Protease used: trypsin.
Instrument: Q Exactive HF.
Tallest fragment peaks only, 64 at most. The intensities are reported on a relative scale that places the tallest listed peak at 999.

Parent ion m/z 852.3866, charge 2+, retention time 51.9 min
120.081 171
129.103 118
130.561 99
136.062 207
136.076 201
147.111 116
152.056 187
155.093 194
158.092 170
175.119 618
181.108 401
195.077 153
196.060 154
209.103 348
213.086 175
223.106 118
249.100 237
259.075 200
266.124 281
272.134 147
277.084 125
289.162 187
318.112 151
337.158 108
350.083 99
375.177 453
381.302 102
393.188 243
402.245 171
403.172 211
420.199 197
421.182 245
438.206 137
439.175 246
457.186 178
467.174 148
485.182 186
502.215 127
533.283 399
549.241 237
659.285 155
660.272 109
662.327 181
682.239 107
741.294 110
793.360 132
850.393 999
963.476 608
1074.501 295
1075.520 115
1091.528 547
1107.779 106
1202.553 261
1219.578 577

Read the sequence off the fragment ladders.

The precursor ion at m/z 852.3866 carries charge 2+, so its neutral mass is 1702.759 Da.

y ladder as read from the C-terminus, with water plus a proton (19.018) as the base:
y1 175.119: +156.101 = R
y2 289.162: +114.043 = N
y3 402.245: +113.083 = L/I
y4 533.283: +131.038 = M
y5 662.327: +129.044 = E
y6 793.360: +131.033 = M
y7 850.393: +57.033 = G
y8 963.476: +113.083 = L/I
y9 1091.528: +128.052 = Q
y10 1219.578: +128.050 = Q
Step from the last y ion to MH+: 484.19 = residues not identified by this step

Reading from the N-terminal end, the b series starts at a proton (1.007):
b2 277.084: +276.077 = maybe E + M(+15.99); order not shown
b4 485.182: +208.098 = maybe A + H; order not shown
b6 741.294: +256.112 = a mass that would fit Q + Q

Partial sequence: <276.077><208.098>QQLGMEMLNR. Read L as L or I.

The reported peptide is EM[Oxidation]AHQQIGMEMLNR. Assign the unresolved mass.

276.077 = EM[Oxidation] (calculated 276.078)
208.098 = AH (calculated 208.096)
Whole peptide: calculated 1702.759 Da, measured 1702.759.

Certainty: near certain, 99%
Peaks accounted for: 175.119 [y1] | 289.162 [y2] | 402.245 [y3] | 533.283 [y4] | 662.327 [y5] | 793.360 [y6] | 850.393 [y7] | 963.476 [y8] | 1091.528 [y9] | 1219.578 [y10] | 277.084 [b2] | 485.182 [b4] | 741.294 [b6] | 158.092 [y1-17] | 272.134 [y2-17] | 1074.501 [y9-17] | 1202.553 [y10-17] | 213.086 [b2-64] | 259.075 [b2-18] | 421.182 [b4-64] | 467.174 [b4-18] | 549.241 [b5-64] | 457.186 [a4] | 181.108 [internal AH-28] | 209.103 [internal AH] | 266.124 [internal HQ] | 318.112 [internal GME]